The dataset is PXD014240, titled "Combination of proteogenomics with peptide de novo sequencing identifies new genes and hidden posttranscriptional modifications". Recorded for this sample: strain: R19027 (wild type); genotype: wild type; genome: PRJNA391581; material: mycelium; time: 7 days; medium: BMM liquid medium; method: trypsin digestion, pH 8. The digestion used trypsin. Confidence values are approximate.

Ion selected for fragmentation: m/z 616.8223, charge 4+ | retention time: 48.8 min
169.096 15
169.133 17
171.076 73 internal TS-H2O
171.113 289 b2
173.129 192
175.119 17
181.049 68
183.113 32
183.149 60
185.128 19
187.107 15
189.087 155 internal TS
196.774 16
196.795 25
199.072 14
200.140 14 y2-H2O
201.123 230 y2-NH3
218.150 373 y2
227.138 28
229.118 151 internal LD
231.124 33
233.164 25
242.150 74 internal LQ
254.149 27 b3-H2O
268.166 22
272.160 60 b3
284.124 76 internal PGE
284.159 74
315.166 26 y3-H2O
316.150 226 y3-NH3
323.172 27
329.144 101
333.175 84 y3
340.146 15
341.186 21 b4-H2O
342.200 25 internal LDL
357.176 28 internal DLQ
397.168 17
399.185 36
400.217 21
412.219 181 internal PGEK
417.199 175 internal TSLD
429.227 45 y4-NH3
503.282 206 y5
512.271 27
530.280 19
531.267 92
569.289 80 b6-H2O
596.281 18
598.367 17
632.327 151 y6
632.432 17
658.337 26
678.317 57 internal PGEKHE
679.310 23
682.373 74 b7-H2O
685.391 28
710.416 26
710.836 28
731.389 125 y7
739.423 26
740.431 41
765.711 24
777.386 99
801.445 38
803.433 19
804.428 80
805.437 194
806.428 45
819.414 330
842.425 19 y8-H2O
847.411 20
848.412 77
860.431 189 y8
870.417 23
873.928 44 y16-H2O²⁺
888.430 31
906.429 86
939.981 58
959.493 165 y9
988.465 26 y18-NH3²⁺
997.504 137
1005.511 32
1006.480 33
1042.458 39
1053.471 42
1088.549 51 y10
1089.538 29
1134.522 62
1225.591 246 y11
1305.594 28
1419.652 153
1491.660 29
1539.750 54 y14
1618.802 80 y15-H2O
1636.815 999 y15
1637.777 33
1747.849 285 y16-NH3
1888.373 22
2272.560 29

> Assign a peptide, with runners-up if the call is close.
GITSLDLQPGEKHEVEVEGLDAK, probability 0.99

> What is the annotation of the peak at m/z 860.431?
m/z 860.431: y8, the last 8 residues (EVEGLDAK), charge 1+.